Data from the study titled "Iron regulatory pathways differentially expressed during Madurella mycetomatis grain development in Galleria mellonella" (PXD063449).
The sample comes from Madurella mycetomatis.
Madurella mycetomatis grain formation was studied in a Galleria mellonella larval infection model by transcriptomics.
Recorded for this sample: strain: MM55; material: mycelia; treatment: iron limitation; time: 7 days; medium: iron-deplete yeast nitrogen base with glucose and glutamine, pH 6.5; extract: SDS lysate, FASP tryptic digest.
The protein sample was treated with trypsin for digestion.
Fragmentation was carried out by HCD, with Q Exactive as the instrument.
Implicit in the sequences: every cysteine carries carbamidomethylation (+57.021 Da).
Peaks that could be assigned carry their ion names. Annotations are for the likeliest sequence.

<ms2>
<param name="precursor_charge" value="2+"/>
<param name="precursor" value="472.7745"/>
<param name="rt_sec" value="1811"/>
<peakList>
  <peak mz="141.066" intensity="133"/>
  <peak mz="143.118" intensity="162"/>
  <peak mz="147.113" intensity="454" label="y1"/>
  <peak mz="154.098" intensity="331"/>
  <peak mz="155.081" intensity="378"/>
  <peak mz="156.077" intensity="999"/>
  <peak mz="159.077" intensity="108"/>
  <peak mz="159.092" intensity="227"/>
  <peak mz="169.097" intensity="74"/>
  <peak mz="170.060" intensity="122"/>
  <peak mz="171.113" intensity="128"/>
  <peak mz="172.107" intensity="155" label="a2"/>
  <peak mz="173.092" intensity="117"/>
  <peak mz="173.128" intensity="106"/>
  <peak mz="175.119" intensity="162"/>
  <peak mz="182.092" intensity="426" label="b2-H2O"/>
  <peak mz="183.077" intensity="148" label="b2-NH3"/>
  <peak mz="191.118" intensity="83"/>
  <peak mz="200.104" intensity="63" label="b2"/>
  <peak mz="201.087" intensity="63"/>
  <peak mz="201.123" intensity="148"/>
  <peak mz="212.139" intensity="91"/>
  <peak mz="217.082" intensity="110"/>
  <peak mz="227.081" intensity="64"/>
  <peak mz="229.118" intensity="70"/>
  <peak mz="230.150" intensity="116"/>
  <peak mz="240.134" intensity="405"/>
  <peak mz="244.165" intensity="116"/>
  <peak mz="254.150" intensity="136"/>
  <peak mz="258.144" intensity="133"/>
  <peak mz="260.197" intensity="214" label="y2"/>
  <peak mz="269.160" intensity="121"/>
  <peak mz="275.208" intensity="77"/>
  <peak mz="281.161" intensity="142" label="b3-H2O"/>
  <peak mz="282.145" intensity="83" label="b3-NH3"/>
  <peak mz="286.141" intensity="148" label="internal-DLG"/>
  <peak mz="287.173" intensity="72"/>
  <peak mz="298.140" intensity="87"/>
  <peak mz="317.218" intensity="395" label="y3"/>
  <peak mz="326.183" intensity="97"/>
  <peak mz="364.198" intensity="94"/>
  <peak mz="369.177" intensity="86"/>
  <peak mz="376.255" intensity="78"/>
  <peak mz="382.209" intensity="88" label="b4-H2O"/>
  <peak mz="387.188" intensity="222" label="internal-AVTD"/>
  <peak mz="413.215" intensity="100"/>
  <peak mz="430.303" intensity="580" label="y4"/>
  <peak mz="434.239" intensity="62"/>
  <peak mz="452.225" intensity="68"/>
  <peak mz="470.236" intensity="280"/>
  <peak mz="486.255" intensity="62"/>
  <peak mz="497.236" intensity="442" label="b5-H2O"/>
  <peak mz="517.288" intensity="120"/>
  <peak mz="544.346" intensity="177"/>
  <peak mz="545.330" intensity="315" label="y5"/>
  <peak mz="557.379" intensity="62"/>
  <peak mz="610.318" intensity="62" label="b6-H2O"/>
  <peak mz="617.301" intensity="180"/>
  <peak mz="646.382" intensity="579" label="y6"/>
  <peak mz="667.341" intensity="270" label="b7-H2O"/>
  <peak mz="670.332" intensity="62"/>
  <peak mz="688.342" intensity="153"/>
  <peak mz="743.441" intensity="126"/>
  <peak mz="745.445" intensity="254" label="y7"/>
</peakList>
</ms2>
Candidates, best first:
1. QAVTDLGLK (0.99)
Formula: C41H73N11O14 | Monoisotopic mass: 943.5338 Da | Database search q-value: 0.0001 | Protein's organism: Madurella mycetomatis | Precursor neutral mass: 943.534 Da | Order taken from the database: Q1-A2